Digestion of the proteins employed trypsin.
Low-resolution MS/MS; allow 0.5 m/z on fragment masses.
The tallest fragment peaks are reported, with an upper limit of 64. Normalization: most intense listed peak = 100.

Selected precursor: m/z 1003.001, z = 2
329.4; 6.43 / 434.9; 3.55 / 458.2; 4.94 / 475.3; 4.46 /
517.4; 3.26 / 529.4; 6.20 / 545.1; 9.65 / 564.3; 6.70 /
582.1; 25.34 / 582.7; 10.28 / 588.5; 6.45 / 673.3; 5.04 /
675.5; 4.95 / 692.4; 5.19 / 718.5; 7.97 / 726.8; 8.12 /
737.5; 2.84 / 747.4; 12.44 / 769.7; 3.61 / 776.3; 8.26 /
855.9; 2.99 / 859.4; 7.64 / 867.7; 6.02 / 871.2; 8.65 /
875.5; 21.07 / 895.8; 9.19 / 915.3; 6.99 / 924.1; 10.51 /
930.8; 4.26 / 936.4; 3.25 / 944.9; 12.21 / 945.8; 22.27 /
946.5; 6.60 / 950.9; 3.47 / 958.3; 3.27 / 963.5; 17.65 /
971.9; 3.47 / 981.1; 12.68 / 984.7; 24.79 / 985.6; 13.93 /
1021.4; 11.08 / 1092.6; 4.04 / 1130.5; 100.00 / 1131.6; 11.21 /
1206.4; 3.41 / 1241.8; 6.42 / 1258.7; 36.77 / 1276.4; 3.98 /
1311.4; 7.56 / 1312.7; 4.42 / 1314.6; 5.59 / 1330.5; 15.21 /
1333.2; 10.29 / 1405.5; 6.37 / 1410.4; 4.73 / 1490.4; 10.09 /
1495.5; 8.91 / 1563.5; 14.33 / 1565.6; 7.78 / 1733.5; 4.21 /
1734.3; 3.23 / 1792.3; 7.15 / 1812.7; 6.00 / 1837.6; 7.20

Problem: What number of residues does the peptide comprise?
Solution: Number of residues: 19.

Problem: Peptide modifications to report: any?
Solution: Modified: yes (carbamidomethylation on the N-terminus).

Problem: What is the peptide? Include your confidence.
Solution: [+57.0215]-TIGLSAFQPADATSANDLR
Match confidence: fairly high

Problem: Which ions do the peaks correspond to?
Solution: y5 588.5 | y6 675.5 | y7 776.3 | y11 1130.5 | y12 1258.7 | y13 1405.5 | y15 1563.5 | y17++ 867.7 | y18++ 924.1 | b3 329.4 | b5 529.4 | b7 747.4 | b8 875.5 | b13 1330.5 | b6-H2O 582.1 | b13-H2O 1312.7 | b18-H2O 1812.7 | y11 iso1 1131.6

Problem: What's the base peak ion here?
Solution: m/z 1130.5 corresponds to y11, i.e. the last 11 residues (PADATSANDLR), charge 1+.

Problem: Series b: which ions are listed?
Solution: b3, b5, b7, b8 and b13.